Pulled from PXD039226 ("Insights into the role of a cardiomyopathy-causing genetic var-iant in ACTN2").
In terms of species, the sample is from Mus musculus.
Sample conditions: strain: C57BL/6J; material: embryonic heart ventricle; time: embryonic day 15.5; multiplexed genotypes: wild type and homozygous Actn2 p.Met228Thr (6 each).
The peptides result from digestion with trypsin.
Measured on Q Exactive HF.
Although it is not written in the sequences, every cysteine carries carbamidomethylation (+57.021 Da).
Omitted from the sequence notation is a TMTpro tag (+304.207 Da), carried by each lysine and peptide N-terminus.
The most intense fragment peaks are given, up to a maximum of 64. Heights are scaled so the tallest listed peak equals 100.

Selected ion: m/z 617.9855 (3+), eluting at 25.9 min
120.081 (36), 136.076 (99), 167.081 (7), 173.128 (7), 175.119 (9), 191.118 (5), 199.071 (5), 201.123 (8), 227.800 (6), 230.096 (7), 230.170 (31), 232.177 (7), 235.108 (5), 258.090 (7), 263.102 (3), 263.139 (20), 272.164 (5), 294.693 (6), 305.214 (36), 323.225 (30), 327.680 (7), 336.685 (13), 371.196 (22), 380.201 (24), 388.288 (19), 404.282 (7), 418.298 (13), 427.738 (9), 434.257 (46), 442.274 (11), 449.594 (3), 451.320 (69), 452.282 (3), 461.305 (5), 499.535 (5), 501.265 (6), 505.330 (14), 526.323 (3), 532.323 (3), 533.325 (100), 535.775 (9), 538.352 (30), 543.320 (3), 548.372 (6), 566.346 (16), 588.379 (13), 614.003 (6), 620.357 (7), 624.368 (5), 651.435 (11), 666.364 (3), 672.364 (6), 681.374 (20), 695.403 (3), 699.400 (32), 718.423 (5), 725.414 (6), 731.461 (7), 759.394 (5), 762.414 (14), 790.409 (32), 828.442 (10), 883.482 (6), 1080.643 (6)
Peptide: EVPCYAFDDK
Probability correct: 99%
PTMs: only the fixed ones; Molecular formula: C71[13C]14H128N14[15N]4O25S; Calculated mass: 1850.9370 Da; Precursor mass error: -1.2 ppm; Bonds covered: 7 of 9; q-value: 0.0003; Source protein: Cation-independent mannose-6-phosphate receptor (Igf2r, Q07113); Position in protein: 166-175; Neutral mass: 1850.935 Da; Stretches of unproven order: P3-C4, Y5-A6
Peak identities:
* 120.08 = immonium F
* 136.08 = immonium Y
* 230.10 = int(PC-CO)
* 235.11 = int(YA)
* 258.09 = int(PC)
* 263.10 = int(FD)
* 305.21 = tag ion
* 434.26 = b1
* 451.32 = y1
* 505.33 = a2
* 533.33 = b2
* 566.35 = y2
* 681.37 = y3
* 762.41 = a4
* 790.41 = b4
* 828.44 = y4